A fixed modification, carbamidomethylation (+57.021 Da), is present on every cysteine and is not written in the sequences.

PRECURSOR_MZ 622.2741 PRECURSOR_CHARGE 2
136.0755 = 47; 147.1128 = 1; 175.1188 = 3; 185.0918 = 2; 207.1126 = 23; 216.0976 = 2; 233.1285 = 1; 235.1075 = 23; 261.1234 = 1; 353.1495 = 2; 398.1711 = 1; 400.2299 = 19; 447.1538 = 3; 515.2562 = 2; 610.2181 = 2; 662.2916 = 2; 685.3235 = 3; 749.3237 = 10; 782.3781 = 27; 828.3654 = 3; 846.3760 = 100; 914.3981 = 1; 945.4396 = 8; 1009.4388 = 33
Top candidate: AYYPSM[Oxidation]DPQR (0.99)
Modifications: oxidation on M6
Calculated mass: 1242.5339 Da
Precursor error: -0.2 ppm
Explained intensity: 97%
Cleavages seen: 7 of 9
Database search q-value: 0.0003
Residues whose order the peaks leave open: A1-Y2, P8-Q9
Matched peaks: imm(Y) at 136.08, y1+ at 175.12, int(PS) at 185.09, a2+ at 207.11, int(YP-CO) at 233.13, b2+ at 235.11, int(YP) at 261.12, b3+ at 398.17, y3+ at 400.23, int(PSM[Oxidation]D) at 447.15, y4+ at 515.26, y5+ at 662.29, y6-CH4SO+ at 685.32, y6+ at 749.32, y7-CH4SO+ at 782.38, y7-H2O+ at 828.37, y7+ at 846.38, y8-CH4SO+ at 945.44, y8+ at 1009.44

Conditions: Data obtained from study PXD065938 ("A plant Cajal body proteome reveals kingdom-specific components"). The sample was taken from Nicotiana benthamiana. Sample details: material: leaf nuclear fractions and isolated Cajal bodies; extract: fluorescence-activated sorted nuclei and particles, crosslink reversed; method: label-free, Orbitrap Exploris 480, top20 HCD; pooled peak list. The sample was digested using trypsin. The software merged each recognised isotope cluster into one peak at charge 1.